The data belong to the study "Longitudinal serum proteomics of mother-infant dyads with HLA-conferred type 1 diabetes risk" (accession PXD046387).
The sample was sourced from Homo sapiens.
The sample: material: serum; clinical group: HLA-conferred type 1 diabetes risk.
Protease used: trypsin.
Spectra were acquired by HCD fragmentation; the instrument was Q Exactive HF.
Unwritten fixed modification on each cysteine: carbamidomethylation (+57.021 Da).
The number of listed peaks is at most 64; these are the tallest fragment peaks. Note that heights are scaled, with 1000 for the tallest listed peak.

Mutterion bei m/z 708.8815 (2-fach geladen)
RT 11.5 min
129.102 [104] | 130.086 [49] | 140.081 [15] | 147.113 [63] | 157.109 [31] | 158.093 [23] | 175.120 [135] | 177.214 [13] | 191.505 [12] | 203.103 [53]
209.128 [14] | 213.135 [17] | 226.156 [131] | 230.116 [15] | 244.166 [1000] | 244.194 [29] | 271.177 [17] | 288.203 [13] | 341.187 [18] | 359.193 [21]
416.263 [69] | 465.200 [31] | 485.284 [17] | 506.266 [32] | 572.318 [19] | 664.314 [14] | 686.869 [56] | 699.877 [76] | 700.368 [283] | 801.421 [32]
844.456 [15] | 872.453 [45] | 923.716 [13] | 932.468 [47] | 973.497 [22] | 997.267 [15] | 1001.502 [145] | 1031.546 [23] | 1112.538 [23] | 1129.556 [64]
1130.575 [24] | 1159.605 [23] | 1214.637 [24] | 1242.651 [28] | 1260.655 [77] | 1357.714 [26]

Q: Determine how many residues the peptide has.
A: Peptide length = 12 residues.

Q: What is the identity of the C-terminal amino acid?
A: It is arginine (R).

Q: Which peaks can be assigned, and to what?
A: {"y1-H2O": 157.11, "y1-NH3": 158.09, "y1": 175.12, "y2-NH3": 271.18, "y2": 288.20, "y3": 416.26, "b4": 485.28, "b5": 572.32, "parent-H2O++": 699.88, "parent-NH3++": 700.37, "b7": 801.42, "b8": 872.45, "y8": 932.47, "b9": 1001.50, "y9": 1031.55, "b10-NH3": 1112.54, "b10": 1129.56, "y10": 1159.61, "b11": 1242.65, "y11": 1260.66}

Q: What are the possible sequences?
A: RTQVSTQAEQLR - 99%

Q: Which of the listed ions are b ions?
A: b4, b5, b7, b8, b9, b10 and b11.

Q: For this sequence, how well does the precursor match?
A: m/z (calc) = 708.8813; error = +0.3 ppm.

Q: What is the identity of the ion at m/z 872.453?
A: The peak at m/z 872.453 is the ion b8, which here means the first 8 residues (RTQVSTQA), charge 1+.